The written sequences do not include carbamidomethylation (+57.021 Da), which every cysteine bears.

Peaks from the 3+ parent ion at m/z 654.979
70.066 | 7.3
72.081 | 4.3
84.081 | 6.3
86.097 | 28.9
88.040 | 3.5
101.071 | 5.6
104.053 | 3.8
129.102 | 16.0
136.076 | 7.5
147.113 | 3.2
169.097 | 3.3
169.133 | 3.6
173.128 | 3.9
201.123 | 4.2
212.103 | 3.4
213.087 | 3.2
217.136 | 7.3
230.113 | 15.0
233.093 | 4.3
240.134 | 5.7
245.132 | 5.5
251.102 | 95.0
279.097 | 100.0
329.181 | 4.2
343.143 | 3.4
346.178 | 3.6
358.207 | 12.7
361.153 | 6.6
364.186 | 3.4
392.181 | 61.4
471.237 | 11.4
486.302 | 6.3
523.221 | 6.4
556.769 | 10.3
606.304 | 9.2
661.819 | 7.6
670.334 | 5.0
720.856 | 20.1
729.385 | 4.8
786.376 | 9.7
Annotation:
ion	m/z
y1 +K	147.113
y3 +PN	358.207
y4 +K	486.302
y7 +GAD	729.385
y9(2+) +PD	471.237
y11(2+) +GN	556.769
y12(2+) +V	606.304
y13(2+) +Q	670.334
y14(2+) +T	720.856
y15(2+) +M	786.376
b2 +DY	279.097
b3 +L	392.181
b4 +M	523.221
y1-H2O	129.102
y13-NH3(2+)	661.819
a1	88.040
a2	251.102
a3	364.186
internal NP	212.103
internal PD	213.087
internal LM-CO	217.136
internal TQ	230.113
internal MT	233.093
internal LM	245.132
internal TQV	329.181
internal MTQ-H2O	343.143
internal LMT	346.178
internal MTQ	361.153
Imm-P	70.066
Imm-V	72.081
Imm-K-NH3	84.081
Imm-L/I	86.097
Imm-Q	101.071
Imm-M	104.053
Imm-Y	136.076
Proposed peptides:
* DYLMTQVGNPDGADKPNK (confidence 0.99)
PTMs: none
Monoisotopic mass: 1961.9153 Da
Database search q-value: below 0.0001
Taxon: Cryptococcus neoformans
Observed mass: 1961.915 Da

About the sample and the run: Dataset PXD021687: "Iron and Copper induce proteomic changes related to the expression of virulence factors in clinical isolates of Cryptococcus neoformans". Organism(s): Cryptococcus neoformans VNI. Sample conditions: strain: clinical isolate 2807 (VNI); material: cytoplasmic protein extract of yeast cells; medium: minimal medium. The digest was prepared with trypsin. Acquired on Q Exactive HF.